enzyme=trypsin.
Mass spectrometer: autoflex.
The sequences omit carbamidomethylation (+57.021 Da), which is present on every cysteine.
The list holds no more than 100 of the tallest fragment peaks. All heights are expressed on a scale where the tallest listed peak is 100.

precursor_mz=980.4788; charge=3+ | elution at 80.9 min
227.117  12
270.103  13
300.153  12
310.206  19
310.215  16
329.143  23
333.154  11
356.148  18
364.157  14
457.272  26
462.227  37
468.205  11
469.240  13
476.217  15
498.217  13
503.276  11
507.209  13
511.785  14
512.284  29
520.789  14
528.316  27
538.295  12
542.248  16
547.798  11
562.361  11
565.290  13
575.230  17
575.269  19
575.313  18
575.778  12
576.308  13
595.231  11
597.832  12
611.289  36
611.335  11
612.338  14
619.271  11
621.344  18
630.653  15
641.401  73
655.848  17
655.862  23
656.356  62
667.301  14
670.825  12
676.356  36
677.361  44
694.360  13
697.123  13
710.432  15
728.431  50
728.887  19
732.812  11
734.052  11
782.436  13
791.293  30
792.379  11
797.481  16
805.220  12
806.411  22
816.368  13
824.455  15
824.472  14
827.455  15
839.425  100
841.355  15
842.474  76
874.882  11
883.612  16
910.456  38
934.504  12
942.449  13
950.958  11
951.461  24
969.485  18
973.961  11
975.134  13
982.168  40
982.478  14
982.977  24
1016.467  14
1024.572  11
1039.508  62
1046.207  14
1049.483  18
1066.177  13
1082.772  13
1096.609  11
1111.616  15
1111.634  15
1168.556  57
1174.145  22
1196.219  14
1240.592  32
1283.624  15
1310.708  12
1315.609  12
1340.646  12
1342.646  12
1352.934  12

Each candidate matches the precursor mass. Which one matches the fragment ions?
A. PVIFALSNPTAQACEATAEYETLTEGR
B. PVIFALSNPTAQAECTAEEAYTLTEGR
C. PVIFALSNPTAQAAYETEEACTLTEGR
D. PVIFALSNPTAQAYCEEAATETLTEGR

Best fit: B

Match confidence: confident, 99%
Explained peaks: y4+ at 462.227; y5+ at 575.313; y6+ at 676.356; y7+ at 839.425; y8+ at 910.456; y9+ at 1039.508; y10+ at 1168.556; y12+ at 1340.646; y12++ at 670.825; y19++ at 1049.483; y24++ at 1315.609; b3+ at 310.215; b4+ at 457.272; b5+ at 528.316; b6+ at 641.401; b7+ at 728.431; b8+ at 842.474; b11+ at 1111.616; b13+ at 1310.708; y10-H2O++ at 575.778; y11-H2O++ at 611.289; b7-H2O+ at 710.432; b8-H2O+ at 824.472; int QAE at 329.143; int PTAQA at 469.240